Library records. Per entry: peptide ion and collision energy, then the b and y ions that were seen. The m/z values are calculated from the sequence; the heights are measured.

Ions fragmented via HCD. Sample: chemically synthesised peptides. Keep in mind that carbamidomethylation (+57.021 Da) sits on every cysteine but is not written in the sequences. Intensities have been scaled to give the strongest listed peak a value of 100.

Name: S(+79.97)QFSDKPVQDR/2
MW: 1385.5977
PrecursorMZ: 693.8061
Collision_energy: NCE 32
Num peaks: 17
175.12 20 y1
290.15 4 y2
296.06 6 b2
307.67 1 y5(2+)
371.71 6 y6(2+)
418.20 6 y3
429.23 2 y7(2+)
443.13 4 b3
472.74 9 y8(2+)
517.27 4 y4
546.28 26 y9(2+)
610.31 5 y10(2+)
614.33 100 y5
742.42 39 y6
857.45 20 y7
944.48 58 y8
1091.55 19 y9

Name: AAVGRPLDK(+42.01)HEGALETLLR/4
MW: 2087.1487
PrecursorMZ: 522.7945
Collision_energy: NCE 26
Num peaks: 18
143.08 9 b2
288.20 2 y2
401.29 4 y3
502.33 9 y4
616.34 26 y16(3+)
631.38 6 y5
637.34 2 b12(2+)
649.37 100 y17(3+)
654.87 10 y11(2+)
672.85 10 b13(2+)
673.04 29 y18(3+)
729.40 7 b14(2+)
744.46 2 y6
793.92 4 b15(2+)
815.50 1 y7
817.45 2 y14(2+)
872.52 6 y8
1001.56 4 y9

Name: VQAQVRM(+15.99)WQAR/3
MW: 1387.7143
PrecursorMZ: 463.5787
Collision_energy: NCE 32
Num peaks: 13
175.12 18 y1
228.13 25 b2
246.16 5 y2
299.17 2 b3
374.21 5 y3
432.22 7 y6(2+)
481.75 9 y7(2+)
545.78 11 y8(2+)
560.29 7 y4
572.29 2 b9(2+)
581.30 100 y9(2+)
645.33 57 y10(2+)
707.33 2 y5

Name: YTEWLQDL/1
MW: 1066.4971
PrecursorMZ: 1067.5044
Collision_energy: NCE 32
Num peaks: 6
132.10 14 y1
265.12 37 b2
375.19 22 y3
394.16 100 b3
580.24 59 b4
693.32 40 b5

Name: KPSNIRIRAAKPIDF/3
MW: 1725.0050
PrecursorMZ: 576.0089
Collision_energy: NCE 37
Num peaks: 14
166.09 34 y1
226.15 6 b2
281.11 22 y2
483.30 3 b8(2+)
491.25 9 y4
554.34 23 b10(2+)
593.86 3 y10(2+)
618.39 32 b11(2+)
650.40 7 y11(2+)
666.91 7 b12(2+)
723.46 21 b13(2+)
750.94 11 y13(2+)
780.97 16 b14(2+)
799.46 100 y14(2+)

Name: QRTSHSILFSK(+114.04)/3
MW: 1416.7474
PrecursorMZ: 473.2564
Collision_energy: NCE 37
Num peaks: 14
261.16 14 y1
285.17 3 b2
305.66 39 b5(2+)
348.19 13 y2
349.17 100 b6(2+)
405.71 43 b7(2+)
462.26 24 b8(2+)
473.25 19 b4
535.79 2 b9(2+)
579.31 4 b10(2+)
610.31 13 b5
697.34 20 b6
810.42 16 b7
923.51 11 b8

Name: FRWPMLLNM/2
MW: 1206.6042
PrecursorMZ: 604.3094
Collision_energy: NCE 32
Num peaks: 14
150.06 22 y1
264.10 36 y2
294.16 2 b4(2+)
304.18 13 b2
359.68 2 b5(2+)
377.19 2 y3
416.22 9 b6(2+)
472.76 5 b7(2+)
490.26 8 b3
718.36 57 y6
831.43 100 b6
944.52 74 b7
1058.56 26 b8
1060.54 17 y8

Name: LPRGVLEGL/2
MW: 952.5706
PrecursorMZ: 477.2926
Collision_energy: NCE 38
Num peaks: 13
132.10 100 y1
189.12 78 y2
211.14 2 b2
262.17 2 b5(2+)
318.17 2 y3
367.25 12 b3
424.27 10 b4
523.34 67 b5
636.42 63 b6
743.44 4 y7
765.46 66 b7
822.48 50 b8
840.49 27 y8

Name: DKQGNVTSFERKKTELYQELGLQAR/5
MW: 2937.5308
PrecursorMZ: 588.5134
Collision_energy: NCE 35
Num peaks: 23
175.12 15 y1
187.61 1 y3(2+)
244.13 16 b2
244.15 3 y4(2+)
246.16 13 y2
272.13 2 b5(2+)
272.66 2 y5(2+)
329.21 3 y6(2+)
372.19 13 b3
374.21 40 y3
429.21 2 b4
487.30 13 y4
543.25 6 b5
544.32 100 y5
621.33 2 b16(3+)
642.32 3 b6
657.40 12 y6
675.68 6 b17(3+)
718.37 7 b18(3+)
761.39 7 b19(3+)
786.45 4 y7
931.49 1 b16(2+)
1013.02 2 b17(2+)

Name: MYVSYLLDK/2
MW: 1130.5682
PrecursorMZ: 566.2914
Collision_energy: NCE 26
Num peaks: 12
147.11 2 y1
262.14 5 y2
295.11 55 b2
375.22 6 y3
394.18 8 b3
419.24 3 y7(2+)
481.21 2 b4
488.31 4 y4
651.37 7 y5
738.40 54 y6
837.47 100 y7
1000.53 36 y8

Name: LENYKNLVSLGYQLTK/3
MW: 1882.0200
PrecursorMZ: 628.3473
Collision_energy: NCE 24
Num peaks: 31
147.11 3 y1
243.13 19 b2
248.16 5 y2
357.18 4 b3
361.24 3 y3
381.69 1 b6(2+)
411.74 9 y7(2+)
438.23 18 b7(2+)
487.77 12 b8(2+)
489.30 4 y4
504.79 2 y9(2+)
520.24 6 b4
531.28 11 b9(2+)
587.83 2 b10(2+)
616.34 4 b11(2+)
648.34 3 b5
652.37 14 y5
682.40 2 y12(2+)
709.39 86 y6
761.90 1 b13(2+)
762.38 9 b6
763.93 3 y13(2+)
818.44 2 b14(2+)
820.95 28 y14(2+)
822.47 18 y7
875.46 40 b7
885.48 7 y15(2+)
909.50 100 y8
974.53 13 b8
1008.57 5 y9
1061.56 9 b9

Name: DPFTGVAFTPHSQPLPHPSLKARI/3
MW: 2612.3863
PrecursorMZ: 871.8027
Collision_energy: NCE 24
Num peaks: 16
213.09 14 b2
360.16 29 b3
461.20 43 b4
518.22 14 b5
617.29 43 b6
688.33 29 b7
784.50 14 y7
835.40 14 b8
839.48 71 y15(2+)
890.00 29 y16(2+)
963.54 57 y17(2+)
999.06 100 y18(2+)
1018.62 14 y9
1048.59 29 y19(2+)
1077.10 71 y20(2+)
1127.63 43 y21(2+)

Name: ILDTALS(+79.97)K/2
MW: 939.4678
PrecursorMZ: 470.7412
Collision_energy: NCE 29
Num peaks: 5
147.11 50 y1
227.18 90 b2
314.11 20 y2
714.31 100 y6
827.39 53 y7

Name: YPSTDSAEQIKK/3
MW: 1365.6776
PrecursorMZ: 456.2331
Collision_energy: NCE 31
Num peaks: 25
147.11 29 y1
258.68 4 y4(2+)
261.12 14 b2
275.21 33 y2
323.20 3 y5(2+)
348.16 2 b3
358.72 5 y6(2+)
388.29 19 y3
449.20 1 b4
459.75 16 y8(2+)
510.27 23 y9(2+)
516.35 24 y4
553.79 66 y10(2+)
564.23 11 b5
602.31 100 y11(2+)
645.39 28 y5
651.26 9 b6
716.43 15 y6
722.30 4 b7
803.46 26 y7
851.34 3 b8
918.49 27 y8
979.40 1 b9
1019.54 18 y9
1106.57 18 y10